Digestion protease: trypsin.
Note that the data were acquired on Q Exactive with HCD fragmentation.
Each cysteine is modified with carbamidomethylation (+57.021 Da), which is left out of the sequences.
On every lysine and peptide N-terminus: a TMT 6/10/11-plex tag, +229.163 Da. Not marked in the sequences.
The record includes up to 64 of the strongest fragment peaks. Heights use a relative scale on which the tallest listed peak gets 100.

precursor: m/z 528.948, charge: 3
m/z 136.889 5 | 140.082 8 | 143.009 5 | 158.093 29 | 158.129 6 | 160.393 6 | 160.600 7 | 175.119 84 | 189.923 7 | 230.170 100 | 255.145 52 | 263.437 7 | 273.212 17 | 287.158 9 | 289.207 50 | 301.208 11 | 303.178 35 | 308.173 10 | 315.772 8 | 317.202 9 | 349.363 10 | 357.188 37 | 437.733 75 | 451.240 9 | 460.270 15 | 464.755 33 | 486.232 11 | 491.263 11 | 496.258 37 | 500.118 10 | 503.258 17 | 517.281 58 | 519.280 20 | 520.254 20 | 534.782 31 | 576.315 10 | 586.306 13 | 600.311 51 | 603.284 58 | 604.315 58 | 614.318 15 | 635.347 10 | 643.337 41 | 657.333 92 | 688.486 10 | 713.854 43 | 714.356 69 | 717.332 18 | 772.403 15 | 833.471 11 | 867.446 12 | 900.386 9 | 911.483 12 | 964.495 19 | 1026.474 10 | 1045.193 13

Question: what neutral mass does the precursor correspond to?
1583.822 Da. Working: subtract the proton mass 1.00728 from the m/z, then multiply by 3.

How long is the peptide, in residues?
14 amino acid residues.

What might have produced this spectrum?
ASESPARGPSGSPR - 99%

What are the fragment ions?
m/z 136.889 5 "?" | 140.082 8 "?" | 143.009 5 "?" | 158.093 29 "y1-NH3" | 158.129 6 "?" | 160.393 6 "?" | 160.600 7 "?" | 175.119 84 "y1" | 189.923 7 "?" | 230.170 100 "cleaved tag" | 255.145 52 "y2-NH3" | 263.437 7 "?" | 273.212 17 "a1" | 287.158 9 "?" | 289.207 50 "?" | 301.208 11 "b1" | 303.178 35 "?" | 308.173 10 "?" | 315.772 8 "?" | 317.202 9 "?" | 349.363 10 "?" | 357.188 37 "?" | 437.733 75 "?" | 451.240 9 "?" | 460.270 15 "?" | 464.755 33 "b7 2+" | 486.232 11 "y5-NH3" | 491.263 11 "y10 2+" | 496.258 37 "?" | 500.118 10 "?" | 503.258 17 "y5" | 517.281 58 "b3" | 519.280 20 "?" | 520.254 20 "?" | 534.782 31 "y11 2+" | 576.315 10 "?" | 586.306 13 "b4-H2O" | 600.311 51 "y6" | 603.284 58 "?" | 604.315 58 "b4" | 614.318 15 "?" | 635.347 10 "?" | 643.337 41 "?" | 657.333 92 "y7" | 688.486 10 "?" | 713.854 43 "?" | 714.356 69 "?" | 717.332 18 "?" | 772.403 15 "b6" | 833.471 11 "?" | 867.446 12 "y9-NH3" | 900.386 9 "?" | 911.483 12 "b7-NH3" | 964.495 19 "y10-NH3" | 1026.474 10 "?" | 1045.193 13 "?"

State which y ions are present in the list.
y1, y5, y6, y7, y10 and y11.

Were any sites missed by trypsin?
1 altogether: after R7.

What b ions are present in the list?
b1, b3, b4, b6 and b7.